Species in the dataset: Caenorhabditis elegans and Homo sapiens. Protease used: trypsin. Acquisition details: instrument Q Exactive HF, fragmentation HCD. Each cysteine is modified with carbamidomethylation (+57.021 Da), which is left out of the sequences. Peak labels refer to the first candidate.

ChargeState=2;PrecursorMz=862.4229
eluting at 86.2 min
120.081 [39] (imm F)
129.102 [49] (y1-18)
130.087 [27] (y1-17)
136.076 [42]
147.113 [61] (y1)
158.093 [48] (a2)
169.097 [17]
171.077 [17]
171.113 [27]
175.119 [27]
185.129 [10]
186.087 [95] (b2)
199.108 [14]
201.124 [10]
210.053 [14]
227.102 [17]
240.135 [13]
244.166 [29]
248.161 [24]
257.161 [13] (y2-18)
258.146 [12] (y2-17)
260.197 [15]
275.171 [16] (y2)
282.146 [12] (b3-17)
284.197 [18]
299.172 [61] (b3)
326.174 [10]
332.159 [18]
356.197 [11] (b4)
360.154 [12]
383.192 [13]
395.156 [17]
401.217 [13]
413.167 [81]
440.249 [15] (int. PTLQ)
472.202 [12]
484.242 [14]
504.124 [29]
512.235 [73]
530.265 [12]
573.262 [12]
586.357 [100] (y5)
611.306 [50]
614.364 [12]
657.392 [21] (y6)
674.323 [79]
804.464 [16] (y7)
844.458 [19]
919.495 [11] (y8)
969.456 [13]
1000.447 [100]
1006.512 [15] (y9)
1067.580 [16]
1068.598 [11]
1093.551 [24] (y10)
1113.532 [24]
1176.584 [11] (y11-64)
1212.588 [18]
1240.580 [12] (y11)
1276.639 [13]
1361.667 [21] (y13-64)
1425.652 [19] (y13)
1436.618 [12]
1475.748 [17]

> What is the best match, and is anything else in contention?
{"NAIGQM[+15.9949]SSDFAPTLQK": "very high"}

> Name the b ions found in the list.
b2, b3 and b4.

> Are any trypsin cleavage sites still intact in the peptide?
No missed cleavages.

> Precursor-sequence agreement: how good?
theoretical_mz=862.4196; error=+3.8 ppm.

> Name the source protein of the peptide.
Importin N-terminal domain-containing protein (imb-3, Q9N5V3, Caenorhabditis elegans), residues 418 to 433.